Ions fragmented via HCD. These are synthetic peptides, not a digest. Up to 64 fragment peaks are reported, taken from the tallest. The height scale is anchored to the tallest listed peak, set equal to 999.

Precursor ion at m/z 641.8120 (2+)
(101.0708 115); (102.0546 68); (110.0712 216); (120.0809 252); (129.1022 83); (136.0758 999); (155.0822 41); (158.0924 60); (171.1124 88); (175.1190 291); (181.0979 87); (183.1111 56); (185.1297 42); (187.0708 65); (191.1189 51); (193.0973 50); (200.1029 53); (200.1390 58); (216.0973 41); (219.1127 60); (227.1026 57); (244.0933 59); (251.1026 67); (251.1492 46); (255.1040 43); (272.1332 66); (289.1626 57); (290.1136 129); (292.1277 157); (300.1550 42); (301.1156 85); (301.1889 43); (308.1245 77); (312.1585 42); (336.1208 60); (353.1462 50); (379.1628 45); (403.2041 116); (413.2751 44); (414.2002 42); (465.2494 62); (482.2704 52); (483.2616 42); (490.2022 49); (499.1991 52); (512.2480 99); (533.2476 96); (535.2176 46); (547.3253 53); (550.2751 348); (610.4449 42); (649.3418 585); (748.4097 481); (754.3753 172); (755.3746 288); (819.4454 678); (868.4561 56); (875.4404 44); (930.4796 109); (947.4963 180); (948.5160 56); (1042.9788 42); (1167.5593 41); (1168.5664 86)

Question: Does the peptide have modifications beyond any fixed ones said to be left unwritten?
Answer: No.

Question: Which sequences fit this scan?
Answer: DGYQAVVFNNR - very high

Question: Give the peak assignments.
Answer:
Q immonium	101.0708
F immonium	120.0809
Y immonium	136.0758
y1-NH3	158.0924
internal AV	171.1124
y1	175.1190
internal QA	200.1029
y2-NH3	272.1332
y2	289.1626
internal YQ	292.1277
a3	308.1245
b3	336.1208
y3	403.2041
y4-NH3	533.2476
b5	535.2176
y4	550.2751
y5	649.3418
y6	748.4097
y7	819.4454
y8-NH3	930.4796
y8	947.4963

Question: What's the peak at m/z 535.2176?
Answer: m/z 535.2176 is identified as b5, representing the first 5 residues (DGYQA), charge 1+.